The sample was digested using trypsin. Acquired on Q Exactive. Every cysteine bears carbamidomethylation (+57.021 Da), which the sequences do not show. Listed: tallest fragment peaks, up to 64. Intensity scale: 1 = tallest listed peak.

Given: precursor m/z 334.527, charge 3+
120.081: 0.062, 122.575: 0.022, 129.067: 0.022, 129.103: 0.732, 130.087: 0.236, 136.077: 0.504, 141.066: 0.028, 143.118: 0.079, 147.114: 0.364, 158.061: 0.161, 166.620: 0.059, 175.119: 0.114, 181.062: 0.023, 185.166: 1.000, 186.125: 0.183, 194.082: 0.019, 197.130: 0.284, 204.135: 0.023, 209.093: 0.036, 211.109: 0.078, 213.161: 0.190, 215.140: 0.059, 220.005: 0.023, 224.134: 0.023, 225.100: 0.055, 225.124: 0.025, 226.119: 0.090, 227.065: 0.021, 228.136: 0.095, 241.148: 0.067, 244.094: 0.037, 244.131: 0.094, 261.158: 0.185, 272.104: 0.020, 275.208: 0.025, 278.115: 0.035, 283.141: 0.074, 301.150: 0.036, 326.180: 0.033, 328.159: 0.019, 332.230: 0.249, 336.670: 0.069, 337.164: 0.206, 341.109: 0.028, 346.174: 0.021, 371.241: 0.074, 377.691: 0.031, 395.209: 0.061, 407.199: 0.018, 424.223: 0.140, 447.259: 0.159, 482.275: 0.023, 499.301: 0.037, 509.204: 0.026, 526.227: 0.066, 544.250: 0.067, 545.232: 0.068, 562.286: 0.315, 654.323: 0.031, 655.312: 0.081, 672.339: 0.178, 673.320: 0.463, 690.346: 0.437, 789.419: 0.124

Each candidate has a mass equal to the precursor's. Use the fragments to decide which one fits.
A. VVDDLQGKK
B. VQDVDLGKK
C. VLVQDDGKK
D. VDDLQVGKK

C
Matched b and y ions: 4 for A, 5 for B, 11 for C and 4 for D.

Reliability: very strong
Fragment assignments:
a2	185.166
y1-H2O	129.103
y6-NH3	673.320
y6	690.346
y1	147.114
y5	562.286
y3	332.230
y1-NH3	130.087
y6-NH3²⁺	337.164
b2	213.161
internal GK	186.125
y6-H2O	672.339
y4	447.259
y7	789.419
internal VQ	228.136
y6-H2O²⁺	336.670
y7²⁺	395.209
y3²⁺	166.620
internal QD	244.094
internal DGK	301.150
y2	275.208
y4²⁺	224.134